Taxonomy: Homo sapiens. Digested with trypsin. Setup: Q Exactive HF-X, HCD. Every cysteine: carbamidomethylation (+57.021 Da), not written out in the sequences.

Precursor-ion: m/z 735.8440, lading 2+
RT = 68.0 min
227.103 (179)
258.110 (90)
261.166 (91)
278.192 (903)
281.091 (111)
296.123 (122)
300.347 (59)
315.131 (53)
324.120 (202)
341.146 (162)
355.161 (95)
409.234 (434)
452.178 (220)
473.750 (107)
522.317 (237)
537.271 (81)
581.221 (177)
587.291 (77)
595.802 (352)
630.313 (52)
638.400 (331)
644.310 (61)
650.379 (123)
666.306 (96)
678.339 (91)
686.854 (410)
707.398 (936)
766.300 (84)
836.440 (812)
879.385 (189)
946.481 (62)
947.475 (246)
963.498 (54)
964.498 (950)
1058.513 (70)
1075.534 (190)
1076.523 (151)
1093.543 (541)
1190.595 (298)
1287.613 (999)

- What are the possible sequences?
  LS(ph)PEQEGQLMPR(+6)
Certainty: 99%
Alternatives: none

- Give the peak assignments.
  227.103 is PE internal, 258.110 is EQ internal, 261.166 is y2-NH3, 278.192 is y2, 281.091 is b2, 315.131 is QEG internal, 355.161 is PEQ internal, 409.234 is y3, 473.750 is y8-H2O^2+, 522.317 is y4, 537.271 is b5-H3PO4, 587.291 is y10-NH3^2+, 595.802 is y10^2+, 630.313 is y11-H3PO4^2+, 650.379 is y5, 666.306 is b6-H3PO4, 686.854 is precursor-H3PO4^2+, 707.398 is y6, 836.440 is y7, 946.481 is y8-H2O, 947.475 is y8-NH3, 964.498 is y8, 1075.534 is y9-H2O, 1076.523 is y9-NH3, 1093.543 is y9, 1190.595 is y10

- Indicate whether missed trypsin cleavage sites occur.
  There are none.